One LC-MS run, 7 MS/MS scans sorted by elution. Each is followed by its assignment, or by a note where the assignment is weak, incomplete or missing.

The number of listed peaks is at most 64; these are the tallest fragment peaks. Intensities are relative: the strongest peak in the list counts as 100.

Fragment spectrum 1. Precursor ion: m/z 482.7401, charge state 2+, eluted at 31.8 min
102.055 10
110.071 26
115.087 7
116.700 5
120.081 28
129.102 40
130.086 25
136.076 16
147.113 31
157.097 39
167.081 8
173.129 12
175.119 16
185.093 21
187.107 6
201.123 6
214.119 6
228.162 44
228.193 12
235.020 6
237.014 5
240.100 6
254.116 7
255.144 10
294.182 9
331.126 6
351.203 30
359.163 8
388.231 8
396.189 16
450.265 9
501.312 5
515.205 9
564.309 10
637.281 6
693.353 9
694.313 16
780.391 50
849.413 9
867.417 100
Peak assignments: y1 = 147.113, y2 = 294.182, y3 = 351.203, y4 = 450.265, y5 = 564.309, y6 = 693.353, y7 = 780.391, y8 = 867.417, b2 = 185.093, b5 = 515.205, y1-H2O = 129.102, y1-NH3 = 130.086, y8-H2O = 849.413, b2-H2O = 167.081, b3-H2O = 254.116, a2 = 157.097, internal-NV = 214.119, internal-SEN = 331.126, imm. E = 102.055, imm. F = 120.081
Putative peptide: PSSENVGFK
Assignment confidence: 99%

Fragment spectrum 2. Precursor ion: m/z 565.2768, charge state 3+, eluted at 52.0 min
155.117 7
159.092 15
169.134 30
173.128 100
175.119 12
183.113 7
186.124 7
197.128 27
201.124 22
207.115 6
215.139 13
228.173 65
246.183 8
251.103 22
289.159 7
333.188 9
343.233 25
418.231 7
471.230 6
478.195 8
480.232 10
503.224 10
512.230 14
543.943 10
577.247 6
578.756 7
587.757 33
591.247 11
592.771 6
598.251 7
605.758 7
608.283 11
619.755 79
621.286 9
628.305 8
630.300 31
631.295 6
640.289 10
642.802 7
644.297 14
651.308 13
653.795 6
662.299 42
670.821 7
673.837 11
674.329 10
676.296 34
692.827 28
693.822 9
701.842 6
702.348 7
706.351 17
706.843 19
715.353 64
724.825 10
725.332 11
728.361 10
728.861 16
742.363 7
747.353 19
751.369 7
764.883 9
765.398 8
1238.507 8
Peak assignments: y2 = 246.183, y3 = 343.233, y12++ = 673.837, y13++ = 747.353, b2 = 201.124, b11 = 1238.507, y2-H2O = 228.173, y13-CH4SO++ = 715.353, b2-H2O = 183.113, a2 = 173.128, parent-CH4SO+++ = 543.943
Putative peptide: TVM(ox)VNIENPEGIPVK, carrying a calcium ion in place of two protons (+37.947 Da) at an undetermined site
Assignment confidence: 25%

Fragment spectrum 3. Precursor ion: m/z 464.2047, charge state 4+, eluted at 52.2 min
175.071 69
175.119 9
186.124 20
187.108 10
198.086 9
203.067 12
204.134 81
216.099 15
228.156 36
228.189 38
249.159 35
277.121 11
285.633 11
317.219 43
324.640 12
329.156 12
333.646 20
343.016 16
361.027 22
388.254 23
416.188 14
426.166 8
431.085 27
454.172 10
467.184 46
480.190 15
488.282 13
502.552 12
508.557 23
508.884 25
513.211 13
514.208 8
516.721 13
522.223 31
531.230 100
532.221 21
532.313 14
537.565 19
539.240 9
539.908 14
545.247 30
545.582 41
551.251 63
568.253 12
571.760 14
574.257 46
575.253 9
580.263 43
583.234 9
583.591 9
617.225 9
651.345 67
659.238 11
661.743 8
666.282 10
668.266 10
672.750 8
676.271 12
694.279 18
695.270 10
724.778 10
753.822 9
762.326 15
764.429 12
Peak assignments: y2 = 204.134, y3 = 317.219, y4 = 388.254, y6 = 532.313, y10++ = 531.230, y15+++ = 551.251, y16+++ = 580.263, b2 = 203.067, b4 = 416.188, b6 = 694.279, b11++ = 661.743, y2-H2O = 186.124, y2-NH3 = 187.108, y10-H2O++ = 522.223, y11-H2O++ = 571.760, b5-H2O = 513.211, b6-H2O = 676.271, b13-H2O++ = 724.778, a2 = 175.071, a6 = 666.282, internal-SQ-H2O = 198.086, internal-SQ = 216.099, internal-GRD = 329.156
Putative peptide: DSGRDYVSQFEGSALGK plus a calcium ion in place of two protons (+37.947 Da), site not determined
Assignment confidence: 90%

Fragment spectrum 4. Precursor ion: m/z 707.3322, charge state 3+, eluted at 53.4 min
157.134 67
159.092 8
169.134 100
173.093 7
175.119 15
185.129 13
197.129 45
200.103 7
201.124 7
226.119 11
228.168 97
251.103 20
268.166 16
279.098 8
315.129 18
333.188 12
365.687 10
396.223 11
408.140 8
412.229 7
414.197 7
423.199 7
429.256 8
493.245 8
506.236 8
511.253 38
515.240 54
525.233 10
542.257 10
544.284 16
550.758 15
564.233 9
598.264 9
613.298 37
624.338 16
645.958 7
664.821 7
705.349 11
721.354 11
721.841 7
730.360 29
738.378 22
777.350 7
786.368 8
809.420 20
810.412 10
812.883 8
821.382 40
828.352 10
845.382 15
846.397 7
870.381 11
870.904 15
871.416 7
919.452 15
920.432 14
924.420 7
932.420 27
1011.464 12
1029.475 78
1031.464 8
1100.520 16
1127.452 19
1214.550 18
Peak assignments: y6 = 828.352, y9 = 1127.452, y9++ = 564.233, y15++ = 870.381, y17+++ = 645.958, b2 = 185.129, y4-H3PO4 = 429.256, y5-H3PO4 = 544.284, y6-H3PO4 = 730.360, y6-H3PO4++ = 365.687, y7-H3PO4 = 845.382, y7-H3PO4++ = 423.199, y8-H3PO4 = 932.420, y9-H3PO4 = 1029.475, y9-H3PO4++ = 515.240, y10-H3PO4 = 1100.520, y10-H3PO4++ = 550.758, y11-H3PO4 = 1214.550, y13-H3PO4++ = 721.841, y15-H3PO4++ = 821.382, y16-H3PO4++ = 870.904, y17-H3PO4++ = 919.452, a2 = 157.134, internal-PV-CO = 169.134, internal-PV = 197.129, internal-AQ = 200.103, internal-PVA = 268.166, internal-AQD = 315.129, internal-PVAQ = 396.223, internal-PVAQD = 511.253, internal-PVAQDL = 624.338, imm. W = 159.092
Putative peptide: AIPVAQDLNAPSDWDS(ph)RGK
Assignment confidence: 95%

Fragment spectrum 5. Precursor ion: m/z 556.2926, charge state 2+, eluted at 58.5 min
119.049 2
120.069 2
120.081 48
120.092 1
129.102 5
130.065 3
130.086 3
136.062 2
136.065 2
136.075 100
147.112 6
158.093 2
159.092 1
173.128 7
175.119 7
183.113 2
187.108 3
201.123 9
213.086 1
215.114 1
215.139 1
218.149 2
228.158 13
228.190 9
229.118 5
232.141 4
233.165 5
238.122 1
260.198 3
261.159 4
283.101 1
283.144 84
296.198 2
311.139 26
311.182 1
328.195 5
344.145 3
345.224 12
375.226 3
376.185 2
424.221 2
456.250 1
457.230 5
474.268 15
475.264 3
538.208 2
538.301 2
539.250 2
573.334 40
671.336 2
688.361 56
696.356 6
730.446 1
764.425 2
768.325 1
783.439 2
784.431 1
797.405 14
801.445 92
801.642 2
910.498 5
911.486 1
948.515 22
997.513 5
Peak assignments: y1 = 175.119, y2 = 232.141, y3 = 345.224, y4 = 474.268, y5 = 573.334, y6 = 688.361, y7 = 801.445, y8 = 948.515, b2 = 311.139, b3 = 424.221, b4 = 539.250, y1-NH3 = 158.093, y2-NH3 = 215.114, y3-NH3 = 328.195, y6-NH3 = 671.336, y7-H2O = 783.439, a2 = 283.144, internal-LD-CO = 201.123, internal-LD = 229.118, internal-FL-CO = 233.165, internal-FL = 261.159, internal-DVE = 344.145, internal-FLD = 376.185, internal-LDVE = 457.230, imm. F = 120.081, imm. Y = 136.075
Putative peptide: YFLDVELGR
Assignment confidence: 99%

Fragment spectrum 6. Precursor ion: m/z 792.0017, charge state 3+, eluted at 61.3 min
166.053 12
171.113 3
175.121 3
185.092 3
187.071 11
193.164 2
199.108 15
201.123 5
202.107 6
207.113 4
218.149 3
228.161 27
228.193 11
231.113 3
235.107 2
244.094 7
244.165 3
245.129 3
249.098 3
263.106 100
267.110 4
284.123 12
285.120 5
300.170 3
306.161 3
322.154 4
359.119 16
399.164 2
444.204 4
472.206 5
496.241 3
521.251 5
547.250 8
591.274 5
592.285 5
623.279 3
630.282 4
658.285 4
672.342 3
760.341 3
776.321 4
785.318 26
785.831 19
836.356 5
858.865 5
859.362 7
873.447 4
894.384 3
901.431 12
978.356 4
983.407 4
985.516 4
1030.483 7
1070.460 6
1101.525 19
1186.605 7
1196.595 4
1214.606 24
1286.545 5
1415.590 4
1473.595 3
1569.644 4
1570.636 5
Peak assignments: y2 = 285.120, y4 = 521.251, y5 = 592.285, y7 = 836.356, y8 = 983.407, y9 = 1070.460, y11 = 1286.545, y12 = 1415.590, y14 = 1569.644, y14++ = 785.318, y15++ = 858.865, b2 = 187.071, b3 = 244.094, b4 = 359.119, b5 = 472.206, b6 = 658.285, y2-H2O = 267.110, y14-H2O++ = 776.321, internal-PGE = 284.123, y15++ isotope = 859.362, y14 isotope = 1570.636
Putative peptide: DAGDLWFPGESESFEDAHVEH
Assignment confidence: 99%

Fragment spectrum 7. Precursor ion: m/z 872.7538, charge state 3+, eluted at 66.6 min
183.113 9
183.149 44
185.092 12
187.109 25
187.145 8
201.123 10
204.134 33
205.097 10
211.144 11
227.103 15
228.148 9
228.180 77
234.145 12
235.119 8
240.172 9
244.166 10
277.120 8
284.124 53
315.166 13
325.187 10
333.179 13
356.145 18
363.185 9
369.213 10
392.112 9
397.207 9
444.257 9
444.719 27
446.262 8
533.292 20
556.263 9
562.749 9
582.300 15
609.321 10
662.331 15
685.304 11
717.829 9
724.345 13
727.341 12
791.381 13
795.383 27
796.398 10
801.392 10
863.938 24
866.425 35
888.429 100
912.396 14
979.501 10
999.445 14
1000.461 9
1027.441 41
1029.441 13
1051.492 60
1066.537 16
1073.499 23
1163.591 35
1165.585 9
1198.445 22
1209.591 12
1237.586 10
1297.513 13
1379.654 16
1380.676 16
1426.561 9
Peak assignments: y2 = 204.134, y3 = 333.179, y4 = 446.262, y5 = 533.292, y6 = 662.331, y7 = 791.381, y8 = 888.429, y8++ = 444.719, y9 = 1051.492, y12 = 1379.654, b2 = 205.097, b9 = 1027.441, b11 = 1237.586, y2-NH3 = 187.109, y3-H2O = 315.166, a11 = 1209.591, internal-PIN = 325.187, internal-PEE = 356.145, internal-PEESL = 556.263, internal-PEESLE = 685.304
Putative peptide: GFGPIFEEQPINTIYPEESLEGK + a sodium ion in place of a proton (+21.982 Da) (site open)
Assignment confidence: 90%

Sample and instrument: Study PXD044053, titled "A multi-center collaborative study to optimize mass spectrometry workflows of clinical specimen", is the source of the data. Source species: Homo sapiens. Digestion of the proteins employed trypsin. Fragmented by HCD.